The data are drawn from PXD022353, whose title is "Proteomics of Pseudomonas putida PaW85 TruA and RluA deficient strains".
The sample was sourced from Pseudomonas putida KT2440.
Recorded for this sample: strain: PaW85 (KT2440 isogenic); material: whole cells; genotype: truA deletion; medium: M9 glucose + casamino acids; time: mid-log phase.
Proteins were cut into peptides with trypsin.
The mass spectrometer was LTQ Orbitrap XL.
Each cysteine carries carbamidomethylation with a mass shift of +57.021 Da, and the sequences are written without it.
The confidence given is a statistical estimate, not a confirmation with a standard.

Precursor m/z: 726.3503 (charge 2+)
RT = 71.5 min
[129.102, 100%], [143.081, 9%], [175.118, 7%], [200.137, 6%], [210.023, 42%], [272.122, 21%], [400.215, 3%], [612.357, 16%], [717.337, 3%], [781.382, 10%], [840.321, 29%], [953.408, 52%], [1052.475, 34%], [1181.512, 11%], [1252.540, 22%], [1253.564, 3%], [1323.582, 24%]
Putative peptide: KAAEVIDCATMSR
ID confidence: secure, 99%
Other possibilities: nothing close
Modifications: only the fixed ones; Chemical formula: C58H102N18O21S2; Error: -3.3 ppm; Explained intensity: 56%; Bonds covered: 7 of 12; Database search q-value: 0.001; From protein: Isocitrate dehydrogenase [NADP] (idh, Q88FS1); Residues: 218-230; Organism: Pseudomonas putida; Order not fixed by the main ion series: D7-S12
Assigned peaks: 175.118 (y1); 840.321 (y7); 953.408 (y8); 1052.475 (y9); 1181.512 (y10); 1252.540 (y11); 1323.582 (y12); 200.137 (b2); 400.215 (b4); 717.337 (prec-H2O++); 143.081 (int. AA); 272.122 (int. AAE)